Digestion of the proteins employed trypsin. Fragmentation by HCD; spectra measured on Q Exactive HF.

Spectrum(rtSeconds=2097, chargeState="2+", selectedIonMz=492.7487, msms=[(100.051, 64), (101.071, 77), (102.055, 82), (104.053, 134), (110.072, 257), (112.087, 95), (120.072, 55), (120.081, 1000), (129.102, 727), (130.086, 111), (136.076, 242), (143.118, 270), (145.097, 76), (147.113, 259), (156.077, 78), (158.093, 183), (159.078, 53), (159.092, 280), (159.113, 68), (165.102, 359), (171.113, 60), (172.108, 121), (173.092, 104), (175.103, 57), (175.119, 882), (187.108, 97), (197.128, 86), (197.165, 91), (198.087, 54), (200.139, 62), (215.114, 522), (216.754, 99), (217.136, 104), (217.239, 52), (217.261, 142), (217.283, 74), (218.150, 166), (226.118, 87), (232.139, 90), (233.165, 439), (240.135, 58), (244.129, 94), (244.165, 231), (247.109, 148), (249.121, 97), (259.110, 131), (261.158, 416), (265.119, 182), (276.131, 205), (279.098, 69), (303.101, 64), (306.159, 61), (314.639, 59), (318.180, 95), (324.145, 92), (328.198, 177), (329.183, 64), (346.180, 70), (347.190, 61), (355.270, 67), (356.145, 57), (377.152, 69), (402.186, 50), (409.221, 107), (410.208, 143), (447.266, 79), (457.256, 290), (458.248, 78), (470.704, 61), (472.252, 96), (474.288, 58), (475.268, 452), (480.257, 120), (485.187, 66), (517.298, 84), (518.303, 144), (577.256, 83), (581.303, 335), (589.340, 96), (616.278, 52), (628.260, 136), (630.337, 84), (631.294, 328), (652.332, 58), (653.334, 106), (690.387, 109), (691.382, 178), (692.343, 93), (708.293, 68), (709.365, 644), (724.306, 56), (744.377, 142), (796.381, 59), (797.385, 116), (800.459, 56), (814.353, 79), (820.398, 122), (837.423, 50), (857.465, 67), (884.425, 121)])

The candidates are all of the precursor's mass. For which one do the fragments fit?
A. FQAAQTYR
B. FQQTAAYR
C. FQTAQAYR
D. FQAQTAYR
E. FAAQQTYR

B
Counting the matched b and y ions gives 4 for A, 7 for B, 5 for C, 5 for D and 2 for E.

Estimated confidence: 99%
Peak annotations:
m/z 120.081: imm(F)
m/z 175.119: y1
m/z 709.365: y6
m/z 581.303: y5
m/z 136.076: imm(Y)
m/z 276.131: b2
m/z 158.093: y1-NH3
m/z 410.208: y7-H2O^2
m/z 259.110: b2-NH3
m/z 820.398: y7-NH3
m/z 480.257: y4
m/z 409.221: y3
m/z 112.087: imm(R-NH3)
m/z 244.129: TAA internal
m/z 692.343: y6-NH3
m/z 226.118: TAA-H2O internal
m/z 101.071: imm(Q)
m/z 346.180: y6-H2O^2
m/z 837.423: y7
Further peaks fit a co-eluting peptide: KLIPEEEK/2 at m/z 493.28, with y1 147.113, b3 355.270, y5 631.294, y6 744.377, y7 857.465